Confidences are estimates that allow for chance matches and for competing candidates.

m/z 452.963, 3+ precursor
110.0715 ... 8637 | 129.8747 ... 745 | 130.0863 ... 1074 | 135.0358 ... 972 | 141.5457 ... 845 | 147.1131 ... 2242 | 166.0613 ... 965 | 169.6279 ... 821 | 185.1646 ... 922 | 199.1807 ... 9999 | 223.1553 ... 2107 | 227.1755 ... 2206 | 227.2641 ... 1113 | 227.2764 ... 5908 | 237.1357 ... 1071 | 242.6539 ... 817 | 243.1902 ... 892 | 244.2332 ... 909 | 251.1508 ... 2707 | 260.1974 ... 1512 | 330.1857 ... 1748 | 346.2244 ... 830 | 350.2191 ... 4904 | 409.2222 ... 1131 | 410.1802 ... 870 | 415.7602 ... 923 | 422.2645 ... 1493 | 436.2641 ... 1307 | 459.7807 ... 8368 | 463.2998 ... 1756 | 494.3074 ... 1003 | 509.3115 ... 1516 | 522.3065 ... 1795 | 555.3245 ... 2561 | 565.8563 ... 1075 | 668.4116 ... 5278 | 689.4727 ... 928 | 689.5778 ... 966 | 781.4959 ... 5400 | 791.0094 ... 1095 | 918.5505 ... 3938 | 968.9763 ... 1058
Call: LIIVHLLGTHIK, near certain, 99%
PTMs: none | Intensity explained: 69% | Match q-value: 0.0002 | Measured neutral mass: 1355.867 Da
Annotation:
110.0715,imm H
130.0863,y1-NH3
147.1131,y1
199.1807,a2
223.1553,internal HL-CO
227.1755,b2
237.1357,internal VH
251.1508,internal HL
260.1974,y2
350.2191,internal IVH
409.2222,internal LGTH
459.7807,y8^2
509.3115,y9^2
555.3245,y5
565.8563,y10^2
668.4116,y6
689.4727,b6
781.4959,y7
918.5505,y8

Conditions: Protease used: trypsin. Fragmentation method: HCD.